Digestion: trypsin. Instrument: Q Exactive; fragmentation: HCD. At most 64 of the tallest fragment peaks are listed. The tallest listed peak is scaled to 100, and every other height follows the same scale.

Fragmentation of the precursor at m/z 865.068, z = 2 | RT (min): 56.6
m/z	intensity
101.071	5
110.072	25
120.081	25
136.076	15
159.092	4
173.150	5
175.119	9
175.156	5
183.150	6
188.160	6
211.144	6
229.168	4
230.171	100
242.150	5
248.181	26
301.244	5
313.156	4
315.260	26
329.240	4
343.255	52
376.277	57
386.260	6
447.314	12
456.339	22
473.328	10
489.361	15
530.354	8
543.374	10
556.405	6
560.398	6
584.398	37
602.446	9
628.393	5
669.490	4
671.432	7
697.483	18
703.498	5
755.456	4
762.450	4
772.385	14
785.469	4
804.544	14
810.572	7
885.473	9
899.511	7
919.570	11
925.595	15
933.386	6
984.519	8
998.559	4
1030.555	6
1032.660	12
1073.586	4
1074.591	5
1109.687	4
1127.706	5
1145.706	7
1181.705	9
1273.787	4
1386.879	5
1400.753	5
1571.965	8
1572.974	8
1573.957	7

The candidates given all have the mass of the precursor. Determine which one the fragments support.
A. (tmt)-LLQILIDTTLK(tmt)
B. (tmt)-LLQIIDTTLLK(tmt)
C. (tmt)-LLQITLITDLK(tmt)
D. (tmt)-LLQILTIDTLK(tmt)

Answer: B, (tmt)-LLQIIDTTLLK(tmt).

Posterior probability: 0.99
Interpreted peaks:
m/z 101.071: Q immonium
m/z 230.171: intact tag
m/z 242.150: internal LQ
m/z 315.260: a_1
m/z 343.255: b_1
m/z 376.277: y_1
m/z 456.339: b_2
m/z 489.361: y_2
m/z 556.405: a_3
m/z 584.398: b_3
m/z 602.446: y_3
m/z 628.393: y_9-H2O++
m/z 669.490: a_4
m/z 697.483: b_4
m/z 703.498: y_4
m/z 804.544: y_5
m/z 810.572: b_5
m/z 919.570: y_6
m/z 925.595: b_6
m/z 1032.660: y_7
m/z 1109.687: b_8-H2O
m/z 1273.787: y_9
m/z 1386.879: y_10